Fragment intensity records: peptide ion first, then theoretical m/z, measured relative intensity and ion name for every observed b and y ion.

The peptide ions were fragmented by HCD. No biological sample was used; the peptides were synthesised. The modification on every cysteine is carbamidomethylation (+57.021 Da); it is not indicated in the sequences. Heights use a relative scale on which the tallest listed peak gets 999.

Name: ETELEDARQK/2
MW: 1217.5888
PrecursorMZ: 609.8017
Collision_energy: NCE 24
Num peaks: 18
147.113 130 y1
231.098 240 b2
275.171 57 y2
360.140 556 b3
430.235 242 y7 2+
431.272 157 y3
473.224 205 b4
494.757 660 y8 2+
502.310 684 y4
545.280 598 y9 2+
602.267 193 b5
617.337 871 y5
717.294 209 b6
746.379 999 y6
859.463 705 y7
944.432 150 b8
988.506 400 y8
1072.491 148 b9

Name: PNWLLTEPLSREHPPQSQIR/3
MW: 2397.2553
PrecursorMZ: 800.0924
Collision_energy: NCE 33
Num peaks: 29
175.119 98 y1
212.103 683 b2
288.203 18 y2
364.706 28 y6 2+
398.182 472 b3
413.233 153 y7 2+
503.294 12 y4
511.266 154 b4
624.350 47 b5
631.352 6 y5
667.850 18 y11 2+
724.392 30 y12 2+
725.398 10 b6
728.405 73 y6
772.918 652 y13 2+
787.410 26 b13 2+
825.458 236 y7
837.440 210 y14 2+
854.441 9 b7
887.963 863 y15 2+
944.505 999 y16 2+
962.517 75 y8
1001.047 609 y17 2+
1064.578 25 b9
1091.559 25 y9
1094.087 380 y18 2+
1151.109 165 y19 2+
1151.609 191 b10
1573.812 10 b13

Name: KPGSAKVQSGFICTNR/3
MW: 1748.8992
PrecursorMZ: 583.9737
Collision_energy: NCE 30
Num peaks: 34
175.119 64 y1
226.155 60 b2
275.624 15 y4 2+
289.162 23 y2
332.166 48 y5 2+
334.708 9 b7 2+
370.208 9 b4
390.210 96 y3
398.737 17 b8 2+
405.700 7 y6 2+
441.246 119 b5
442.253 40 b9 2+
470.764 32 b10 2+
541.756 16 y9 2+
544.298 74 b11 2+
550.240 345 y4
569.341 54 b6
591.290 7 y10 2+
600.840 42 b12 2+
655.338 31 y11 2+
663.324 214 y5
690.856 25 y12 2+
734.372 44 y13 2+
762.883 208 y14 2+
796.468 16 b8
810.393 92 y6
811.409 999 y15 2+
867.414 150 y7
940.521 10 b10
954.446 231 y8
1082.505 116 y9
1087.589 18 b11
1181.573 70 y10
1309.668 6 y11

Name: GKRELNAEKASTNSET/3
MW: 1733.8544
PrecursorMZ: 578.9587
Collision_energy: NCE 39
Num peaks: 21
120.066 999 y1
186.124 34 b2
249.108 43 y2
292.679 33 b5 2+
342.225 89 b3
349.701 41 b6 2+
385.219 71 b7 2+
449.741 143 b8 2+
471.267 122 b4
513.788 128 b9 2+
549.307 288 b10 2+
584.352 202 b5
592.823 142 b11 2+
643.347 107 b12 2+
698.394 248 b6
700.368 166 b13 2+
743.884 65 b14 2+
769.432 238 b7
898.474 631 b8
1026.569 155 b9
1097.606 72 b10

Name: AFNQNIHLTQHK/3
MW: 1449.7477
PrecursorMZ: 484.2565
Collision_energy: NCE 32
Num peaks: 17
147.113 110 y1
219.113 245 b2
284.172 200 y2
382.214 87 y6 2+
412.230 44 y3
438.756 48 y7 2+
469.746 14 b8 2+
495.778 113 y8 2+
513.278 250 y4
559.807 124 y9 2+
616.828 999 y10 2+
626.362 238 y5
690.363 182 y11 2+
763.421 421 y6
876.505 113 y7
990.548 187 y8
1118.607 15 y9

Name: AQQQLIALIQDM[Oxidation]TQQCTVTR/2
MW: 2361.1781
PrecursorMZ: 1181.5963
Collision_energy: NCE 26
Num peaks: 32
175.119 167 y1
200.103 58 b2
276.167 353 y2
328.162 110 b3
375.235 133 y3
456.220 219 b4
476.283 190 y4
569.304 677 b5
636.313 343 y5
682.388 741 b6
753.425 721 b7
764.372 347 y6
866.509 969 b8
892.431 183 y7
953.990 19 y16 2+
979.594 763 b9
993.478 195 y8
1018.019 85 y17 2+
1082.048 157 y18 2+
1107.652 99 b10
1140.514 182 y9
1222.679 51 b11
1255.541 460 y10
1369.714 22 b12
1383.599 999 y11
1470.762 25 b13
1496.683 607 y12
1598.821 50 b14
1609.767 304 y13
1680.804 372 y14
1726.879 18 b15
1793.888 86 y15

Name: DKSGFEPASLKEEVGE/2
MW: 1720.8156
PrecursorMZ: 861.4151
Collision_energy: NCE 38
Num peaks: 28
148.060 249 y1
205.082 514 y2
244.129 999 b2
304.150 158 y3
331.161 490 b3
388.183 205 b4
460.211 42 b9 2+
529.772 15 y10 2+
535.251 193 b5
645.322 84 b12 2+
664.294 339 b6
690.330 365 y6
696.338 17 y13 2+
709.844 32 b13 2+
759.378 23 b14 2+
761.346 28 b7
803.415 77 y7
832.384 85 b8
890.447 85 y8
919.416 101 b9
1032.500 149 b10
1058.536 234 y10
1160.595 28 b11
1187.579 44 y11
1289.637 24 b12
1391.669 25 y13
1418.680 27 b13
1478.701 24 y14

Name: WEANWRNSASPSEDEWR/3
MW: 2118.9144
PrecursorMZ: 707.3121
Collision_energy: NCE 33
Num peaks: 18
175.119 267 y1
316.129 261 b2
361.198 287 y2
459.701 403 y7 2+
490.241 298 y3
605.268 179 y4
717.324 141 y12 2+
734.310 169 y5
810.363 139 y13 2+
821.342 456 y6
867.385 177 y14 2+
902.904 999 y15 2+
918.395 662 y7
967.425 616 y16 2+
1005.427 325 y8
1076.464 49 y9
1115.502 51 b9
1202.534 73 b10